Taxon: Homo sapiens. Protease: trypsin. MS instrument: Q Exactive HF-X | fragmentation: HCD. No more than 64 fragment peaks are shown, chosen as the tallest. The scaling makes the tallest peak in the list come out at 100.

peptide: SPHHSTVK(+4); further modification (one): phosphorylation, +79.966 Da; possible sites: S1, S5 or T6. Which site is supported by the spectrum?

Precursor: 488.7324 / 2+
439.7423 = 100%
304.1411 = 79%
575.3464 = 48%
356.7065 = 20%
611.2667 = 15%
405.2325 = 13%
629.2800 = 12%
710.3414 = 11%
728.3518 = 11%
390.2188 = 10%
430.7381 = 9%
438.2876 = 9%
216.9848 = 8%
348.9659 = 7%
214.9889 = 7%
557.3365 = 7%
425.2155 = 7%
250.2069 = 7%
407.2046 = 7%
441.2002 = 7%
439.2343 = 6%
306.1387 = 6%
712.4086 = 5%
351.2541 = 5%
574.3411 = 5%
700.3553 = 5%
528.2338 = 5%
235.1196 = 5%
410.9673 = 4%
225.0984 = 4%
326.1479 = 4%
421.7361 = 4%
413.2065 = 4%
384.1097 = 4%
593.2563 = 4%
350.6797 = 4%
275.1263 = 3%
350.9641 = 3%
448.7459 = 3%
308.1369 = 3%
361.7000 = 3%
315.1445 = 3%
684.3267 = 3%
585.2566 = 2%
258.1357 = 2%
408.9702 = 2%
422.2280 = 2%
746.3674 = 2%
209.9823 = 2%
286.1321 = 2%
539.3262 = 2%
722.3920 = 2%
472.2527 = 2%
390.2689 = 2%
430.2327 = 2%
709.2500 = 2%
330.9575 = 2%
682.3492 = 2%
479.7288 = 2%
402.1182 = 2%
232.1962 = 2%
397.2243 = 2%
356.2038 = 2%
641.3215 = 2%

The evidence from y6(2+) at 356.7065, y7(2+) at 405.2325 and y5 at 575.3464 fits S1 and not S5. For y6(2+) at 356.7065, y7(2+) at 405.2325 and y5 at 575.3464, S1 gives a match and placement on T6 gives none. The site turns out to be S1: S(ph)PHHSTVK(+4).

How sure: near certain
Explained peaks:
250.21  y2
351.25  y3
438.29  y4
575.35  y5
712.41  y6
356.71  y6(2+)
405.23  y7(2+)
402.12  b3
232.20  y2-H2O
557.34  y5-H2O
304.14  b3-H3PO4
384.11  b3-H2O
441.20  b4-H3PO4
528.23  b5-H3PO4
629.28  b6-H3PO4
709.25  b6-H2O
315.14  b6-H3PO4(2+)
728.35  b7-H3PO4
439.74  prec-H3PO4(2+)
479.73  prec-H2O(2+)
225.10  int(HS)
235.12  int(PH)
275.13  int(HH)
308.14  int(HST-H2O)
326.15  int(HST)
425.22  int(HSTV)